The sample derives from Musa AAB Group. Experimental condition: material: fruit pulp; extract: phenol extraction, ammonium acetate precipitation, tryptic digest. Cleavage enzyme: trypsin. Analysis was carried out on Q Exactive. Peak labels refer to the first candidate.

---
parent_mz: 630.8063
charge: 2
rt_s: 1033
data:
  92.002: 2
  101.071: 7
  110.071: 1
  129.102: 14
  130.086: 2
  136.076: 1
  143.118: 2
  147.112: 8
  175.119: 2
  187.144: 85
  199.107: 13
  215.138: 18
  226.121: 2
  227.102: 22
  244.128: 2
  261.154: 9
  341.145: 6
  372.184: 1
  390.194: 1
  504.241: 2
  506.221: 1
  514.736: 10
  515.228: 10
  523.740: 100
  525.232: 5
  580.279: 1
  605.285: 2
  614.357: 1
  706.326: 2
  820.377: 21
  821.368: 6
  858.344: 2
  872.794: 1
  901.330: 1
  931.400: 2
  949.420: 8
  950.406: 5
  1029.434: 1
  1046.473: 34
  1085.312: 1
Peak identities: 147.112 (y1), 261.154 (y2), 390.194 (y3), 504.241 (y4), 605.285 (y5), 706.326 (y6), 820.377 (y7), 949.420 (y8), 1046.473 (y9), 523.740 (y9 2+), 580.279 (y10 2+), 215.138 (b2), 129.102 (y1-H2O), 130.086 (y1-NH3), 244.128 (y2-NH3), 372.184 (y3-H2O), 931.400 (y8-H2O), 1029.434 (y9-NH3), 514.736 (y9-H2O 2+), 515.228 (y9-NH3 2+), 187.144 (a2), 199.107 (PE-CO internal), 227.102 (PE internal), 341.145 (PEN internal)
What it could be:
1. TLPENTTNENK, high
Modified residues: none
Elemental formula: C51H85N15O22
Calculated monoisotopic mass: 1259.5994 Da
Error: -1.0 ppm
Order not shown by the fragments: none